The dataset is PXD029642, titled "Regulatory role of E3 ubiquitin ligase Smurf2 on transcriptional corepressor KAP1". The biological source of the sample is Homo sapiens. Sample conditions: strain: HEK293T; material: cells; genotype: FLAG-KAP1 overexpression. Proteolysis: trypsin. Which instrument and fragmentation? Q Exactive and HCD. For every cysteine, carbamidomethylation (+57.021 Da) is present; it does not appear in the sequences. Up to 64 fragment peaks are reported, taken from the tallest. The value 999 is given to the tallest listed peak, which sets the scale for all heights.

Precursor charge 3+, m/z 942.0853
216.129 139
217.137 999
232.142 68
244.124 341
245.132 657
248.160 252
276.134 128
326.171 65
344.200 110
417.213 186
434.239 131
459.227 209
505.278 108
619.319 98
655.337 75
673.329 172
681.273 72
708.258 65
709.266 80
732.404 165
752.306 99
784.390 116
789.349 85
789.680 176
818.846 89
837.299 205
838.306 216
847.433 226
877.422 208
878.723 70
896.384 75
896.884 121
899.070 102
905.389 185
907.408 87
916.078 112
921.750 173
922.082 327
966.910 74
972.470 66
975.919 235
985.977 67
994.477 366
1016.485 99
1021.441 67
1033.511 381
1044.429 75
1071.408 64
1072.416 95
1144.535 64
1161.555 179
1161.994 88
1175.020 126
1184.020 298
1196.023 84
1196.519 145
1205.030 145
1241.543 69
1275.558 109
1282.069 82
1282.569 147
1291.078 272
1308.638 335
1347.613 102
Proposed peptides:
#1 MIVDPVEPHGEMKFQWDLNAWTK and an iron(III) ion in place of three protons (+52.911 Da), position not fixed by the fragments (highly likely)
Matched peaks:
216.129 139 none
217.137 999 a2
232.142 68 none
244.124 341 none
245.132 657 b2
248.160 252 y2
276.134 128 FQ internal
326.171 65 none
344.200 110 b3
417.213 186 y3-NH3
434.239 131 y3
459.227 209 b4
505.278 108 y4
619.319 98 y5
655.337 75 none
673.329 172 none
681.273 72 none
708.258 65 none
709.266 80 none
732.404 165 y6
752.306 99 none
784.390 116 y12++
789.349 85 none
789.680 176 none
818.846 89 none
837.299 205 b7
838.306 216 b7 13C
847.433 226 y7
877.422 208 y14++
878.723 70 none
896.384 75 none
896.884 121 none
899.070 102 none
905.389 185 none
907.408 87 none
916.078 112 none
921.750 173 none
922.082 327 none
966.910 74 none
972.470 66 none
975.919 235 none
985.977 67 none
994.477 366 y16++
1016.485 99 y8-NH3
1021.441 67 none
1033.511 381 y8
1044.429 75 none
1071.408 64 b9
1072.416 95 none
1144.535 64 y9-NH3
1161.555 179 none
1161.994 88 none
1175.020 126 none
1184.020 298 none
1196.023 84 none
1196.519 145 none
1205.030 145 none
1241.543 69 none
1275.558 109 none
1282.069 82 none
1282.569 147 none
1291.078 272 none
1308.638 335 y10
1347.613 102 none